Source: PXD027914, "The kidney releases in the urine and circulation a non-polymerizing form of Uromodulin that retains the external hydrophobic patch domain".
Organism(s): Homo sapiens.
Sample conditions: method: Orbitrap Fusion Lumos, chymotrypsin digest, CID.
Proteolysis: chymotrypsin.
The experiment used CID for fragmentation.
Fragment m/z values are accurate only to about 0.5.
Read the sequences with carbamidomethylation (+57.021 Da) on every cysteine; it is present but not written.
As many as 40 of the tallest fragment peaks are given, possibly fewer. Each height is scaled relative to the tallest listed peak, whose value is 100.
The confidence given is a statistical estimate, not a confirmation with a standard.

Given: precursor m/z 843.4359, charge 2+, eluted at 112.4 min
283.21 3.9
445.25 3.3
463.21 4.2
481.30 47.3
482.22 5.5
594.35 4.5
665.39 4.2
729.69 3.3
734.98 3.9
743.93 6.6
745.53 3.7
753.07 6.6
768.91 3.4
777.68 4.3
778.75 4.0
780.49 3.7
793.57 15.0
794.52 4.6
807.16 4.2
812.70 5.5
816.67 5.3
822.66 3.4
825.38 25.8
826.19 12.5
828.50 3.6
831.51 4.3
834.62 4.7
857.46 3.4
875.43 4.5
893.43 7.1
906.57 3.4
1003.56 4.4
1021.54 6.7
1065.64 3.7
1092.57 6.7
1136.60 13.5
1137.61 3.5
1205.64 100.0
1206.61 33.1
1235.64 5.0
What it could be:
1. TTTFVDDIKALPTTY [0.99]
Modified residues: none; Chemical formula: C77H120N16O26; Precursor error: +0.8 ppm; Cleavages seen: 7 of 14; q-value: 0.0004; Protein match: Complement component C9 (C9, P02748); Protein positions: 316-330; Taxon: Homo sapiens; Precursor neutral mass: 1684.857 Da; Order taken from the database: T1-F4, K9-A10, P12-T13, T14-Y15
Annotation: 283.21 (y2), 463.21 (y4-H2O), 481.30 (y4), 482.22 (y4 isotope), 594.35 (y5), 780.49 (b7), 793.57 (y7), 794.52 (y7 isotope), 834.62 (parent-H2O 2+), 875.43 (b8-H2O), 893.43 (b8), 906.57 (y8), 1092.57 (b10), 1136.60 (y10), 1137.61 (y10 isotope), 1205.64 (b11), 1206.61 (b11 isotope), 1235.64 (y11)